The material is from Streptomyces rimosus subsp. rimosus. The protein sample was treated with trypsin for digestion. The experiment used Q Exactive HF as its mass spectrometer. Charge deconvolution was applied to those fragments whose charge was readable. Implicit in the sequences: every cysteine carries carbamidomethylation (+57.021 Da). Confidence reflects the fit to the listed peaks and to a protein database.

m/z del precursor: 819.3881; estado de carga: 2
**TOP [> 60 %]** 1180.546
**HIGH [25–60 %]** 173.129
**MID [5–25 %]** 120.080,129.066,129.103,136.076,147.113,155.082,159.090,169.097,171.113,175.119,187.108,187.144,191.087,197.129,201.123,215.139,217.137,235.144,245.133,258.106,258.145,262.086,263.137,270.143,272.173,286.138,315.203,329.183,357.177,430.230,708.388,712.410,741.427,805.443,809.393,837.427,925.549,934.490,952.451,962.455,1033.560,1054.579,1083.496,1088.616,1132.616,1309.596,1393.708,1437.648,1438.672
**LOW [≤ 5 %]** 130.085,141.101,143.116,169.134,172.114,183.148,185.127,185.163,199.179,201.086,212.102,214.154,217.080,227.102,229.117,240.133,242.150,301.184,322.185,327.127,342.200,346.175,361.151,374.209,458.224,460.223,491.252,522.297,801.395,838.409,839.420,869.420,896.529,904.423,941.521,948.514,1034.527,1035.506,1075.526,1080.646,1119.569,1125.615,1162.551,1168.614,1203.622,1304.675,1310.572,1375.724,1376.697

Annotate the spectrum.
1180.546 [y9], 173.129 [a2], 175.119 [y1], 201.123 [b2], 258.145 [b3], 952.451 [y7], 1437.648 [y12], 120.080 [imm F], 430.230 [a5], 159.090 [imm W], 708.388 [y5], 1083.496 [y8], 837.427 [y6], 1309.596 [y10], 329.183 [b4], 242.150 [int. IGA], 522.297 [y4], 1162.551 [y9-H2O], 240.133 [b3-H2O], 322.185 [y2], 458.224 [b5]

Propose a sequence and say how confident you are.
{"SIGAEPMDEWTVFR": "99%"}

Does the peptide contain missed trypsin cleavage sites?
None.